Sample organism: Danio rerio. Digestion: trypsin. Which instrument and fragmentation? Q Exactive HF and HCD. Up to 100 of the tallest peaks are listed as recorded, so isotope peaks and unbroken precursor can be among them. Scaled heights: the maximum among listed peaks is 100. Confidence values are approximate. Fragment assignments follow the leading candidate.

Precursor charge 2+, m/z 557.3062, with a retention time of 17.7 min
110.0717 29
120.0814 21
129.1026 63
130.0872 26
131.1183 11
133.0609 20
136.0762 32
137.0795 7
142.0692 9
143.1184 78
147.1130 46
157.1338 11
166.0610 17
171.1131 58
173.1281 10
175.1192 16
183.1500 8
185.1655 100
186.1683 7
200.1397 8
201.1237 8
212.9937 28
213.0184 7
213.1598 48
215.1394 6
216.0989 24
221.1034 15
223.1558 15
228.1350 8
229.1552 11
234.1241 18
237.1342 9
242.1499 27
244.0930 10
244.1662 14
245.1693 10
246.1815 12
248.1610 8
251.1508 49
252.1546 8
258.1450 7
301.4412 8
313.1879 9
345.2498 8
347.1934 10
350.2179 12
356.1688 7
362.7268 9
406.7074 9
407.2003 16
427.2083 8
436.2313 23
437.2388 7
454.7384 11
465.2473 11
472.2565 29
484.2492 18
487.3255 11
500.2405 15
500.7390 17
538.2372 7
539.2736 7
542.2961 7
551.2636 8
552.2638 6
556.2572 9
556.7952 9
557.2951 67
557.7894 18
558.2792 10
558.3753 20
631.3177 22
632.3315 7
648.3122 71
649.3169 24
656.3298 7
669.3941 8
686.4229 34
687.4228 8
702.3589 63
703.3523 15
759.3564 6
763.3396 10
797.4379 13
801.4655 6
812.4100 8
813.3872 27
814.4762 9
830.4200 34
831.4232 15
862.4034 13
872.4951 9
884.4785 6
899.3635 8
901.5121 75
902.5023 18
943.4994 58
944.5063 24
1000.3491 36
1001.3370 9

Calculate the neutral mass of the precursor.
Multiplying (m/z − 1.00728) by 2 gives a neutral mass of 1112.598 Da.

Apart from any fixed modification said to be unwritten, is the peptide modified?
No, none to report.

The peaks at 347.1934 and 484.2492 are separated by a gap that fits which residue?
The separation is 137.0558, consistent with histidine (H) at residue mass 137.0589.

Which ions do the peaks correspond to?
y1: 147.1130
y3: 347.1934
y4: 484.2492
y5: 631.3177
y6: 702.3589
y7: 830.4200
y8: 943.4994
y8(2+): 472.2565
b2: 171.1131
y1-H2O: 129.1026
y1-NH3: 130.0872
y2-H2O: 258.1450
y7-H2O: 812.4100
y7-NH3: 813.3872
y7-H2O(2+): 406.7074
y7-NH3(2+): 407.2003
a2: 143.1184
LQA internal: 313.1879
AFHA internal: 427.2083
imm H: 110.0717
imm F: 120.0814
y7+i: 831.4232
y8+i: 944.5063

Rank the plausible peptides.
- AVLQAFHAEK (confidence 0.99)

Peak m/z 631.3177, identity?
Ion y5 is the peak at m/z 631.3177: the last 5 residues (FHAEK), charge 1+.

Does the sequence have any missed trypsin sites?
The peptide contains none.